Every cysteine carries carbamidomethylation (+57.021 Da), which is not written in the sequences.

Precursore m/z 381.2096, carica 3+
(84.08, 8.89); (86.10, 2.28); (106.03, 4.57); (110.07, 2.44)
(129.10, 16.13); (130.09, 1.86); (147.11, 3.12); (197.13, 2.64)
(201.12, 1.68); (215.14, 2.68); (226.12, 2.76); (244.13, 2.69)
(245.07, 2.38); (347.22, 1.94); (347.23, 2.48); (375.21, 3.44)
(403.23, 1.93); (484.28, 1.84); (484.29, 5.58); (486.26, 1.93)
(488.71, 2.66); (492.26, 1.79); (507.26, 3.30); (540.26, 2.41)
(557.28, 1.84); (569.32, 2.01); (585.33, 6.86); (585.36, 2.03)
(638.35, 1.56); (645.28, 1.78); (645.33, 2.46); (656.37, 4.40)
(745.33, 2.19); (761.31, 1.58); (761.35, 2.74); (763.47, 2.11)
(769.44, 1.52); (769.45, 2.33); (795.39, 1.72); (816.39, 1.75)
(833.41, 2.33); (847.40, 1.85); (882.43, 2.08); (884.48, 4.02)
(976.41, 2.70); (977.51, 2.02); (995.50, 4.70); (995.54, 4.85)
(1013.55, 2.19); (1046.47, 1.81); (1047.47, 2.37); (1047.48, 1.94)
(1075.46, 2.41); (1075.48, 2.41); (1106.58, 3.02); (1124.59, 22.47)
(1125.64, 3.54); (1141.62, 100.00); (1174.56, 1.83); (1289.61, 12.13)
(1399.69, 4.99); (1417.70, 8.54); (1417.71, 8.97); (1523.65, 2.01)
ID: KEDLATHSLK - near certain
Modifications: none
Theoretical neutral mass: 1140.6139 Da
Precursor mass error: -6.0 ppm
Intensity explained: 54%
Bonds covered: 9 of 9
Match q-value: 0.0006
From protein: tRNA-specific 2-thiouridylase MnmA (mnmA, O25893)
Taxon: Helicobacter pylori
Observed mass: 1140.607 Da
Fragment ions: immonium L/I 86.10, immonium H 110.07, y1-H2O 129.10, y1-NH3 130.09, y1 147.11, y3 347.23, p-H2O^3 375.21, y4 484.29, b4 486.26, y9^2 507.26, b5-NH3 540.26, b5 557.28, y5 585.33, y6-H2O 638.35, y6 656.37, y7 769.45, b7 795.39, b8 882.43, y8 884.48, b9-H2O 977.51, b9 995.50, p 1141.62

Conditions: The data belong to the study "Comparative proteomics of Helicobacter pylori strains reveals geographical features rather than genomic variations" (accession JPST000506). Experimental condition: organism: Helicobacter pylori. The protein sample was treated with trypsin for digestion.